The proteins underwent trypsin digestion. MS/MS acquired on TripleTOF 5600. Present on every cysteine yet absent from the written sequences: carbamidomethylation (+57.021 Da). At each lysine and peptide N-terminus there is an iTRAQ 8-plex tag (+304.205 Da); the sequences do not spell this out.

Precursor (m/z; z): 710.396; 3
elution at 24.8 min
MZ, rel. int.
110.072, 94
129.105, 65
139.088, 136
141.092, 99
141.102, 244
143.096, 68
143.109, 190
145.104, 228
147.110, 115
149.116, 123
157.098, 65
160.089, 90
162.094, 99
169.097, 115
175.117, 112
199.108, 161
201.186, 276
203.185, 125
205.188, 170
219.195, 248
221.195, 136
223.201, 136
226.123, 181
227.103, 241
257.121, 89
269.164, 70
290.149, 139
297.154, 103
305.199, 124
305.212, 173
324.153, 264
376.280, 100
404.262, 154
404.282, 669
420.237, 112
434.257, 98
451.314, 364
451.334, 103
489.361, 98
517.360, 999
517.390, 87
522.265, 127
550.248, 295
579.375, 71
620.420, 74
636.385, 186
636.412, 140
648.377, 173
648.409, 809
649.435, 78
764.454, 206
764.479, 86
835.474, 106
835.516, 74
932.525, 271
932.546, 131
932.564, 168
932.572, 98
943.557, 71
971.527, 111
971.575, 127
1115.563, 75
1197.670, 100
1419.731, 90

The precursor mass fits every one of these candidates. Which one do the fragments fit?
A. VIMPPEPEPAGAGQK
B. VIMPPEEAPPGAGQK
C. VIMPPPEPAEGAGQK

It is A, VIMPPEPEPAGAGQK. Matching b and y ions: 8 for A, 6 for B and 6 for C.

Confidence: almost certain
Labelled peaks:
297.154  PAGA internal
305.212  whole tag
324.153  PPE internal
376.280  a1
404.282  b1
451.314  y1
489.361  a2
517.360  b2
550.248  PPEPE internal
579.375  y2
620.420  a3
648.409  b3
764.454  y5
932.546  y7
1197.670  b8